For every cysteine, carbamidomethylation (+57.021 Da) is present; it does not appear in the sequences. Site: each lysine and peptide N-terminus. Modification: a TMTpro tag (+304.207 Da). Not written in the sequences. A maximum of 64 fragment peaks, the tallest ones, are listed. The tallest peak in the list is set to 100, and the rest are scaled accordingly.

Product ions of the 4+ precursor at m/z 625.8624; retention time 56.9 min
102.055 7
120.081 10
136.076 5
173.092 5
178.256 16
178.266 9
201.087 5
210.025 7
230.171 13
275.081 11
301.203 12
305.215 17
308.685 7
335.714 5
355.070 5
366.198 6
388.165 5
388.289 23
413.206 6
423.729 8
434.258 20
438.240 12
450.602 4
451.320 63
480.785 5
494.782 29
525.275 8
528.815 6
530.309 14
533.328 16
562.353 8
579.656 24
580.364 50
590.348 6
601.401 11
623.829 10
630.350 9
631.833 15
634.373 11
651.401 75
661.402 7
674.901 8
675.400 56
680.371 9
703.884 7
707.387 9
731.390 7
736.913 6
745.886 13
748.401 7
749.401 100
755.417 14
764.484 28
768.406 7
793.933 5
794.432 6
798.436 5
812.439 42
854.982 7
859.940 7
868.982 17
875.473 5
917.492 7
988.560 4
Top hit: EVTDPAKCNLLAEK
Probability: 0.99
Close rivals: none close
Chemical formula: C91[13C]21H189N21[15N]6O33S
Error: +0.7 ppm
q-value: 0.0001
Protein match: Alpha-2-HS-glycoprotein (Ahsg, P29699)
Protein positions: 212-225
Species: Mus musculus
Neutral mass: 2499.420 Da
Residues the ladder does not order: P5-A6
Peaks accounted for: 451.320 y1, 580.364 y2, 651.401 y3, 764.484 y4, 434.258 b1, 533.328 b2, 634.373 b3, 749.401 b4, 917.492 b6, 675.400 b7(2+), 755.417 b8(2+), 812.439 b9(2+), 868.982 b10(2+), 562.353 y2-18, 731.390 b4-18, 173.092 int(AE-28), 201.087 int(AE), 275.081 int(CN), 388.165 int(CNL), 413.206 int(VTDP), 601.401 int(PAK), 707.387 int(KCN), 875.473 int(PAKCN), 988.560 int(PAKCNL), 102.055 imm. E, 305.215 intact tag

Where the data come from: Species sampled: Mus musculus. The sample: material: heart. Digestion protease: trypsin. Acquisition details: instrument Orbitrap Fusion Lumos, fragmentation HCD.